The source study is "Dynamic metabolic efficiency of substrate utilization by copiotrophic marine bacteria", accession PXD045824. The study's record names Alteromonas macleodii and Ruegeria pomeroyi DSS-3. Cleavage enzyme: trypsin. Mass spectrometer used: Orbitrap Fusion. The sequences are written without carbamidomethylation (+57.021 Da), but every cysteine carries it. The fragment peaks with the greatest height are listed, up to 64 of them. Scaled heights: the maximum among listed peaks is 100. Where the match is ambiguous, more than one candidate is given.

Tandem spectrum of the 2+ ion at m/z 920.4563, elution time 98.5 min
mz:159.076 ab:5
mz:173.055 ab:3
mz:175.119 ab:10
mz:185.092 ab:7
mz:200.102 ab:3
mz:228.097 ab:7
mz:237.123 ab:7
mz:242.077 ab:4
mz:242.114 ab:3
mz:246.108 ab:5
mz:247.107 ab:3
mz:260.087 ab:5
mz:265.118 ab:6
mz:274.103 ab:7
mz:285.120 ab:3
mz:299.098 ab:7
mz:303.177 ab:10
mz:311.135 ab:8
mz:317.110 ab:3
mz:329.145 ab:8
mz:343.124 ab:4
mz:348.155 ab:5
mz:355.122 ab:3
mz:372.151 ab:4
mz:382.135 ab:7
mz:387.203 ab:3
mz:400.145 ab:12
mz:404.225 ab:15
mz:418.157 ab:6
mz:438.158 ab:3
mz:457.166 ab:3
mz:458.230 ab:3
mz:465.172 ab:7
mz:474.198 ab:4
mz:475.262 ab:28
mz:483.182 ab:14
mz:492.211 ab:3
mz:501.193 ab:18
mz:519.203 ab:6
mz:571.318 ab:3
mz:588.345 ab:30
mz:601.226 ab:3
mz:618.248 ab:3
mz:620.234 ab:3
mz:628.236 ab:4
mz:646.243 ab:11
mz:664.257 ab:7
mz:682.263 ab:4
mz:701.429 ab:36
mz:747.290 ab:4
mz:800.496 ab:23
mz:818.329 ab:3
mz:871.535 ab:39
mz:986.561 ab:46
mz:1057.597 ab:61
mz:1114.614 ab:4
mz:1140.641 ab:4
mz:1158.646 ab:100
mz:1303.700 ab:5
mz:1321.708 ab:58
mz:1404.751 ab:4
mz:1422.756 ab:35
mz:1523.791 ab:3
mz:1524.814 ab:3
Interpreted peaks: 1158.65: y12+, 1057.60: y11+, 1321.71: y13+, 986.56: y10+, 871.54: y9+, 701.43: y7+, 1422.76: y14+, 588.35: y6+, 475.26: y5+, 800.50: y8+, 501.19: b6-H2O+, 404.23: y4+, 400.15: b5-H2O+, 175.12: y1+, 303.18: y3+, 664.26: b7-H2O+, 237.12: internal TY-CO, 299.10: b4-H2O+, 228.10: internal SGT-H2O, 418.16: b5+, 519.20: b6+, 265.12: internal TY, 246.11: internal SGT, 260.09: b3+, 1303.70: y13-H2O+, 159.08: internal GT, 1140.64: y12-H2O+, 682.26: b7+, 242.08: b3-H2O+, 1404.75: y14-H2O+, 1523.79: y15+, 458.23: y5-NH3+, 317.11: b4+, 173.06: b2+, 571.32: y6-NH3+, 247.11: internal TY-H2O
Rank 1: GDSGTTYTADAVILATGAR (high)
Modifications: none | Intensity explained: 82% | Bond coverage: 16 of 18 | Protein match: Thioredoxin reductase (trxB, Q5LUZ9) | Protein positions: 98-116 | Measured neutral mass: 1838.898 Da | Residues whose order the peaks leave open: G1-D2, G17-A18